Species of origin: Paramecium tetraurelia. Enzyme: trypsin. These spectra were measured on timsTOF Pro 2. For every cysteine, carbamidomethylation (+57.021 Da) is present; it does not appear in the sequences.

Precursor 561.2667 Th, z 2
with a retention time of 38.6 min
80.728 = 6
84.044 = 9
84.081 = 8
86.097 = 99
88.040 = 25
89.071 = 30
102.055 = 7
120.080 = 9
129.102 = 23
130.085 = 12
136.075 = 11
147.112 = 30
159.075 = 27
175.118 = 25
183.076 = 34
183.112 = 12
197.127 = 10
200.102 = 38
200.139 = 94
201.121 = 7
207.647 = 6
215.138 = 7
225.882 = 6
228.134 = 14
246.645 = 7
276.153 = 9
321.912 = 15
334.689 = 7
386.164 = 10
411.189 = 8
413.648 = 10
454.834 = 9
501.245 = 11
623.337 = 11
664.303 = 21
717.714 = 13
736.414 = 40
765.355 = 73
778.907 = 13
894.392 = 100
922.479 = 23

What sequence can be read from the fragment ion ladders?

From precursor m/z 561.2667 and charge 2+, the neutral mass comes to 1120.519 Da.

Stepping through the y ions from the C-terminus, beginning from water plus a proton (19.018):
y1 175.118: +156.100 = R
y3 501.245: +326.127 = possibly Y + Y
y4 664.303: +163.058 = Y
y5 765.355: +101.052 = T
y6 894.392: +129.037 = E
Subtract the last y ion from the whole peptide (MH+): 227.13 = a gap, perhaps A + R, or L/I + N, or Q + V

The steps fix (227.13 Da)ETY(326.127 Da)R, where a mass stands for residues that they leave open.

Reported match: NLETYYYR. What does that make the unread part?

NL weighs 227.127, for the gap of 227.13.
YY weighs 326.127, for the gap of 326.127.
Peptide mass: 1120.519 Da (calculated).

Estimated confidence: near certain, 98%
Fragment annotation:
894.39  y6
86.10  imm. L/I
200.14  a2
765.36  y5
175.12  y1
664.30  y4
228.13  b2
136.08  imm. Y
501.25  y3
84.04  imm. E-18
102.06  imm. E